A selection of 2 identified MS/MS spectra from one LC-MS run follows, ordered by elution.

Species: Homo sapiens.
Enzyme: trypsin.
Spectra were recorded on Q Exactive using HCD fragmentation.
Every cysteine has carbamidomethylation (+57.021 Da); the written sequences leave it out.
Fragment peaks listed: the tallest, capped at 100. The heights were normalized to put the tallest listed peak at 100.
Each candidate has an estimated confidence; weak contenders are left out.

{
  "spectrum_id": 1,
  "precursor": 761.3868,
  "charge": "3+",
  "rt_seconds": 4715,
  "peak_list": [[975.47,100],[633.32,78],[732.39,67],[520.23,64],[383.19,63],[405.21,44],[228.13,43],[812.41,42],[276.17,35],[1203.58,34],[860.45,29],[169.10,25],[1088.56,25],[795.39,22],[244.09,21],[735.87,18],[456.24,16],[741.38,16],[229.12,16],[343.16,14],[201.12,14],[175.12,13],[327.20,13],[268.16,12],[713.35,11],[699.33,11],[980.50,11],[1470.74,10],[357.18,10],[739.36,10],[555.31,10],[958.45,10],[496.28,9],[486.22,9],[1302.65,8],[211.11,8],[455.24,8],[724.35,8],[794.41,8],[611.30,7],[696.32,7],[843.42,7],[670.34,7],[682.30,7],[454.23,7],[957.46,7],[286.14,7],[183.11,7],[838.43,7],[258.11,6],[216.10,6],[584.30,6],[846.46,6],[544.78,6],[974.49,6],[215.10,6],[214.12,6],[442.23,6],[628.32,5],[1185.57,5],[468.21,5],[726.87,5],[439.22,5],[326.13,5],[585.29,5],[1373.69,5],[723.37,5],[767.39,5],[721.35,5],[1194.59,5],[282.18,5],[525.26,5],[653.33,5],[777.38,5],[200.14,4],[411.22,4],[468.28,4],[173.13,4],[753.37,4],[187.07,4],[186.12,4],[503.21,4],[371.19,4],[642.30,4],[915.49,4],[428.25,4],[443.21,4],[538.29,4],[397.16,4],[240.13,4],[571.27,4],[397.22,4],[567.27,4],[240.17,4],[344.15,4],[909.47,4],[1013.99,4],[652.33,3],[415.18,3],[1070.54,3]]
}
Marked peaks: 175.12 = y1 +R; 276.17 = y2 +T; 405.21 = y3 +E; 520.23 = y4 +N(+0.98); 633.32 = y5 +L; 732.39 = y6 +V; 860.45 = y7 +Q; 975.47 = y8 +N(+0.98); 1088.56 = y9 +L; 544.78 = y9^2; 1203.58 = y10 +D; 1302.65 = y11 +V; 1373.69 = y12 +A; 1470.74 = y13 +P; 735.87 = y13^2; 228.13 = b2 +LN; 327.20 = b3 +V; 456.24 = b4 +E; 555.31 = b5 +V; 670.34 = b6 +D; 741.38 = b7 +A; 812.41 = b8 +A; 909.47 = b9 +P; 980.50 = b10 +A; 1194.59 = b12 +VD; 503.21 = y4-NH3; 843.42 = y7-NH3; 957.46 = y8-H2O; 958.45 = y8-NH3; 1070.54 = y9-H2O; 1185.57 = y10-H2O; 726.87 = y13-H2O^2; 211.11 = b2-NH3; 439.22 = b4-NH3; 538.29 = b5-NH3; 652.33 = b6-H2O; 724.35 = b7-NH3; 794.41 = b8-H2O; 795.39 = b8-NH3; 200.14 = a2; 169.10 = internal AP; 186.12 = internal NV-CO; 187.07 = internal DA; 201.12 = internal VE-CO; 214.12 = internal NV; 215.10 = internal VD; 216.10 = internal N(+0.98)Q-CO; 229.12 = internal VE; 240.13 = internal AAP; 244.09 = internal N(+0.98)Q; 258.11 = internal DAA; 268.16 = internal PAV; 286.14 = internal VDA; 326.13 = internal EVD-H2O; 343.16 = internal NVE; 344.15 = internal EVD; 357.18 = internal LN(+0.98)Q; 383.19 = internal PAVD; 415.18 = internal EVDA; 442.23 = internal NVEV; 443.21 = internal VEVD; 496.28 = internal PAVDL; 611.30 = internal PAVDLN(+0.98)
First choice: LNVEVDAAPAVDLN(+0.98)QVLN(+0.98)ETR
Confidence in the match: secure

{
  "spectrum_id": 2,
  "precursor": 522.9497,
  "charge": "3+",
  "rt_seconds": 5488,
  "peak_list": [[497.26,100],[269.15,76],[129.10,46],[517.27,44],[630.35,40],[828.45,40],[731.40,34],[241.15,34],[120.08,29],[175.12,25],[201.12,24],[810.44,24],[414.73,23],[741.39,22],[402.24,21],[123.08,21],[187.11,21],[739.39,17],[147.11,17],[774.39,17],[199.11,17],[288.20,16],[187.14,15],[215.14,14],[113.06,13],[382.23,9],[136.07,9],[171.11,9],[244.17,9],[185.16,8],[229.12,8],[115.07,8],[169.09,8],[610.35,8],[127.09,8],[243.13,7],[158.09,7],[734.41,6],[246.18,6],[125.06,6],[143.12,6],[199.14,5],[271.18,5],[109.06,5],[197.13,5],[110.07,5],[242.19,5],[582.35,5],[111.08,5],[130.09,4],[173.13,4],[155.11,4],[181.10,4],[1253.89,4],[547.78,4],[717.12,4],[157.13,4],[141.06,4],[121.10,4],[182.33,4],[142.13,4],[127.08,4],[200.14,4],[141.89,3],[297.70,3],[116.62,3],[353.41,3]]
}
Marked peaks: 175.12 = y1 +R; 402.24 = y3 +LN; 517.27 = y4 +D; 630.35 = y5 +I; 731.40 = y6 +T; 828.45 = y7 +P; 414.73 = y7^2; 269.15 = b2 +(+26.02)-IE; 382.23 = b3 +L; 497.26 = b4 +D; 610.35 = b5 +I; 739.39 = b6 +E; 158.09 = y1-NH3; 810.44 = y7-H2O; 241.15 = a2; 171.11 = internal PT-CO; 181.10 = internal PT-H2O; 187.14 = internal TI-CO; 197.13 = internal TI-H2O; 199.11 = internal PT; 201.12 = internal LD-CO; 215.14 = internal TI; 229.12 = internal LD; 243.13 = internal EL
First choice: (+26.02)-IELDIEPTIDLNR
Confidence in the match: probable